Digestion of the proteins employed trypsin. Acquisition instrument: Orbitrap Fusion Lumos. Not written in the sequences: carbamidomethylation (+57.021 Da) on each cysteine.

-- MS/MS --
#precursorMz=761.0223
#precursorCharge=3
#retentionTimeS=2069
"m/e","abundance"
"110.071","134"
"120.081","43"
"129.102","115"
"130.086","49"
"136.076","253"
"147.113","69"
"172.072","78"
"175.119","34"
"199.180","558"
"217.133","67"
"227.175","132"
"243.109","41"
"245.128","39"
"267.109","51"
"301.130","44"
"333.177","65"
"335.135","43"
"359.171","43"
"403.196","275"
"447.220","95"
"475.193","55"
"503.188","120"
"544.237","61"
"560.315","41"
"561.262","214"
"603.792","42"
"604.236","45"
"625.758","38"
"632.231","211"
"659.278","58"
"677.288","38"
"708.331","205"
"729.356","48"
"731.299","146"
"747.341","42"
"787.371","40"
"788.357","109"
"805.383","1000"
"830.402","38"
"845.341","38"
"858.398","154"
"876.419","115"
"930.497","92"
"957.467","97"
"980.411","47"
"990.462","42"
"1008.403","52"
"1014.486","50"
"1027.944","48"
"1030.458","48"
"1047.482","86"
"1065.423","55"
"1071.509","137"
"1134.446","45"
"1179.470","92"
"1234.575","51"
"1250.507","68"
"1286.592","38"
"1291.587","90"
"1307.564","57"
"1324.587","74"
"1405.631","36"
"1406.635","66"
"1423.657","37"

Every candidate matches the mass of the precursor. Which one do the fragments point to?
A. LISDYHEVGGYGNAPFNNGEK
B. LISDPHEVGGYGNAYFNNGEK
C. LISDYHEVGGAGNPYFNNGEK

Choice A (LISDYHEVGGYGNAPFNNGEK). Per candidate, the matched b and y ions number 23 for A, 8 for B and 15 for C.

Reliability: 0.99
Fragment annotation:
immonium H: 110.071
immonium F: 120.081
y_1-H2O: 129.102
y_1-NH3: 130.086
immonium Y: 136.076
y_1: 147.113
GN internal: 172.072
a_2: 199.180
PF-CO internal: 217.133
b_2: 227.175
GNA internal: 243.109
PF internal: 245.128
HE internal: 267.109
YH internal: 301.130
y_3: 333.177
YGN internal: 335.135
PFN internal: 359.171
y_7++: 403.196
y_4: 447.220
SDYH internal: 503.188
y_5-NH3: 544.237
y_5: 561.262
PFNNGE internal: 659.278
y_6: 708.331
b_6: 729.356
b_15++: 787.371
y_7-NH3: 788.357
y_7: 805.383
a_7: 830.402
b_7: 858.398
y_8: 876.419
b_8: 957.467
y_9: 990.462
b_9: 1014.486
y_19++: 1027.944
y_10-NH3: 1030.458
y_10: 1047.482
b_10: 1071.509
b_11: 1234.575
b_12: 1291.587
y_13-NH3: 1307.564
y_13: 1324.587
b_13: 1405.631
y_14-NH3: 1406.635
y_14: 1423.657